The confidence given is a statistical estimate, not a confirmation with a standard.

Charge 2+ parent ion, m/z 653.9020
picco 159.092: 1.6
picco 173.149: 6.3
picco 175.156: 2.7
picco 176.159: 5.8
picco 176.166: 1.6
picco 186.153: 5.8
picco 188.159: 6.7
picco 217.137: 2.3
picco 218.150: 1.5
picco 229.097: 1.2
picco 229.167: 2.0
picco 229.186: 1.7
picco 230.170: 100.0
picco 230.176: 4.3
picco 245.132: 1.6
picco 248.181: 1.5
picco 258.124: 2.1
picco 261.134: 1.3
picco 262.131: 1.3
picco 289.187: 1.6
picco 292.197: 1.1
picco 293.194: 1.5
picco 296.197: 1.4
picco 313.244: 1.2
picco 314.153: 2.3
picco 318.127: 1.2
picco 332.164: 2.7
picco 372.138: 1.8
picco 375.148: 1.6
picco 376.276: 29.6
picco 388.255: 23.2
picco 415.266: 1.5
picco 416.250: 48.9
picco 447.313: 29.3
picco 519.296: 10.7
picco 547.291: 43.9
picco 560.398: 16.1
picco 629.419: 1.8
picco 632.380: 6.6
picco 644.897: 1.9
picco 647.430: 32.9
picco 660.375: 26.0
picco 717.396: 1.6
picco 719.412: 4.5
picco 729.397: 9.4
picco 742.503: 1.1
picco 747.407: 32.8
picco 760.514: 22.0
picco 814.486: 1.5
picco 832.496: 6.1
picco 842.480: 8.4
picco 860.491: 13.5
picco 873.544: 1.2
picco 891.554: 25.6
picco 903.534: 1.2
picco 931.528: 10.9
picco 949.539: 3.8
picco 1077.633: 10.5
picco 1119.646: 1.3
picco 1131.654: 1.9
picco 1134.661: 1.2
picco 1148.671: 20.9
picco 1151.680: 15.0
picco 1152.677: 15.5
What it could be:
#1 [+229.1629]-WMLSLAK[+229.1629], confident
Modified residues: a TMT 6/10/11-plex tag on the N-terminus and a TMT 6/10/11-plex tag on K7
Elemental formula: C56[13C]8H105N11[15N]2O13S
Monoisotopic mass: 1305.7885 Da
Backbone bonds with an ion: 6 of 6
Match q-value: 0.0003
Protein match: 2',3'-cyclic-nucleotide 3'-phosphodiesterase (Cnp, P13233)
Protein positions: 379-385
Neutral mass: 1305.789 Da
Order not fixed by the main ion series: none
Annotation: y1 = 376.28, y2 = 447.31, y3 = 560.40, y4 = 647.43, y5 = 760.51, y6 = 891.55, b1 = 416.25, b2 = 547.29, b3 = 660.38, b4 = 747.41, b5 = 860.49, b6 = 931.53, y4-H2O = 629.42, y5-H2O = 742.50, y6-H2O = 873.54, b4-H2O = 729.40, b5-H2O = 842.48, a1 = 388.26, a2 = 519.30, a3 = 632.38, a4 = 719.41, a5 = 832.50, a6 = 903.53, prec-H2O^2 = 644.90, internal-ML-CO = 217.14, internal-ML = 245.13, internal-MLS-H2O = 314.15, internal-MLS = 332.16, W immonium = 159.09, cleaved tag = 230.17

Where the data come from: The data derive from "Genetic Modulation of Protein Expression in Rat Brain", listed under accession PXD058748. Sample: Rattus norvegicus. The sample: material: whole brain. For digestion, trypsin was used. Spectra were recorded on Orbitrap Fusion using HCD fragmentation.